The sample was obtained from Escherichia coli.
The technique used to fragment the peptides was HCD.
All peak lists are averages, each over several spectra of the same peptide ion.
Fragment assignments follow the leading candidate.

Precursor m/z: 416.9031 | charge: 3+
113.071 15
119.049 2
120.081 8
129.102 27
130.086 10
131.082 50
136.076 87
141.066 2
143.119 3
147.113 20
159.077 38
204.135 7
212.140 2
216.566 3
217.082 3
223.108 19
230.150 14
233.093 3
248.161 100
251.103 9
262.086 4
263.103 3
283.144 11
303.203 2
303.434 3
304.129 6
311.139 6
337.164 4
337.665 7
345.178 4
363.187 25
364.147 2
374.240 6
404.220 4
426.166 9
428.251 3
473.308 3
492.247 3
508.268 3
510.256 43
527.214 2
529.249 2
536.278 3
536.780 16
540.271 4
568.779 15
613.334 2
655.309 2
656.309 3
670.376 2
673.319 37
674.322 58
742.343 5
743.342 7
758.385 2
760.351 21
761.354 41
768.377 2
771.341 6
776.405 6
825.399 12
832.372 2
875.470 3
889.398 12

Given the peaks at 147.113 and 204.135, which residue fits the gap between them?
With a residue mass of 57.021, glycine (G) matches the gap of 57.022.

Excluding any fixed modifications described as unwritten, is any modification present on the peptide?
No, none.

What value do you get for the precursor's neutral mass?
Multiplying (m/z − 1.00728) by 3 gives a neutral mass of 1247.687 Da.

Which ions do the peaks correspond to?
  147.11 y1+ +K
  204.14 y2+ +G
  303.20 y3+ +V
  374.24 y4+ +A
  473.31 y5+ +V
  613.33 b6+
  875.47 b8+ +YV
  129.10 y1-H2O+
  130.09 y1-NH3+
  113.07 b2-H2O++
  758.39 b7-H2O+
  136.08 imm Y

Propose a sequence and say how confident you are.
NKIEAGYVAVGK (confidence 99%)

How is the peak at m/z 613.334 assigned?
The peak at m/z 613.334 belongs to b6+, i.e. the first 6 residues (NKIEAG), charge 1+.

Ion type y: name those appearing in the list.
y1, y2, y3, y4 and y5.